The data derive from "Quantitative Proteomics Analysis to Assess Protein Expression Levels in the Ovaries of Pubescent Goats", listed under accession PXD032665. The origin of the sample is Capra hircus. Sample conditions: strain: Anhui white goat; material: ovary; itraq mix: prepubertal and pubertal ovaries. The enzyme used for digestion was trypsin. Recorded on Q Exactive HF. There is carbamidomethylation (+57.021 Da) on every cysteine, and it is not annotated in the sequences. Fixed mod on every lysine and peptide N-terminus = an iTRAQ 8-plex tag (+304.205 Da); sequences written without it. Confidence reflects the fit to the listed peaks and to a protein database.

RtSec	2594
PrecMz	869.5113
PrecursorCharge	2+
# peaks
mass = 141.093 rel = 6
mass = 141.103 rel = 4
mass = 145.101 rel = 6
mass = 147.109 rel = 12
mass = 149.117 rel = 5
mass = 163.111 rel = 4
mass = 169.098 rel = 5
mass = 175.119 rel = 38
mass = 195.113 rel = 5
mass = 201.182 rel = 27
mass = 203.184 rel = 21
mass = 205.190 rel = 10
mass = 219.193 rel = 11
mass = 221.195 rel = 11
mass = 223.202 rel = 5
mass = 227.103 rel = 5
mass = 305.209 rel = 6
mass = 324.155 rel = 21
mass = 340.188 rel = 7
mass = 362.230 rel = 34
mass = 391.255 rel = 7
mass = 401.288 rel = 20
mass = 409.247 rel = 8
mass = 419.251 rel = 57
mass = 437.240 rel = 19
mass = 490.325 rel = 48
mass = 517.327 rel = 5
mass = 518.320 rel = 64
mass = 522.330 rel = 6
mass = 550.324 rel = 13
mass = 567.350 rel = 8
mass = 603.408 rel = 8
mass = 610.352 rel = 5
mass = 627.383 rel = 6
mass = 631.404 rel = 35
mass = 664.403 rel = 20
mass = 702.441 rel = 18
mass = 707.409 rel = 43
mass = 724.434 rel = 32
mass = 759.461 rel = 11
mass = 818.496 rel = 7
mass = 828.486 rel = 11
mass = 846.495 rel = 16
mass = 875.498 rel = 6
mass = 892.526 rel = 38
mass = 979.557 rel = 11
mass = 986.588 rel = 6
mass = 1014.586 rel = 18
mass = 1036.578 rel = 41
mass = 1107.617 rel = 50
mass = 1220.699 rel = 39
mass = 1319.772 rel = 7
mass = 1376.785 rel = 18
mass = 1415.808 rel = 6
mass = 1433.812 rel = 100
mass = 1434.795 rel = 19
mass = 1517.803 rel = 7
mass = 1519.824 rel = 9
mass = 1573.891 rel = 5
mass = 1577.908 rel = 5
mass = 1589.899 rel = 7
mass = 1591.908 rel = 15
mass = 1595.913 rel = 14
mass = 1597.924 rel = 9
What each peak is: y1+ +R = 175.119 | y3+ +LI = 401.288 | y5+ +PE = 627.383 | y6+ +P = 724.434 | y8+ +PA = 892.526 | y9+ +S = 979.557 | y10+ +G = 1036.578 | y11+ +A = 1107.617 | y12+ +I = 1220.699 | y13+ +V = 1319.772 | y14+ +G = 1376.785 | b1+ +G = 362.230 | b2+ +G = 419.251 | b3+ +V = 518.320 | b4+ +I = 631.404 | b5+ +A = 702.441 | b6+ +G = 759.461 | b7+ +S = 846.495 | b9+ +PA = 1014.586 | y5-NH3+ = 610.352 | y6-NH3+ = 707.409 | y8-NH3+ = 875.498 | b7-H2O+ = 828.486 | a2+ = 391.255 | a3+ = 490.325 | a4+ = 603.408 | a9+ = 986.588 | int. PA-CO = 141.103 | int. PA = 169.098 | int. PP = 195.113 | int. PE = 227.103 | int. PPE = 324.155 | int. PEL = 340.188 | int. PPEL = 437.240 | int. PPELI = 550.324
Possible identities: {"GGVIAGSPAPPELIR": "almost certain"}
PTMs: only the fixed ones; Precursor error: -0.6 ppm; Share of listed intensity explained: 67%; Bond coverage: 11 of 14; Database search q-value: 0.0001; From protein: Medium-chain acyl-CoA ligase ACSF2, mitochondrial (ACSF2, A0A8C2SDH4); Residues: 413-427; Taxon: Capra hircus; Precursor neutral mass: 1737.008 Da; Residues whose order the peaks leave open: P8-A9, P11-E12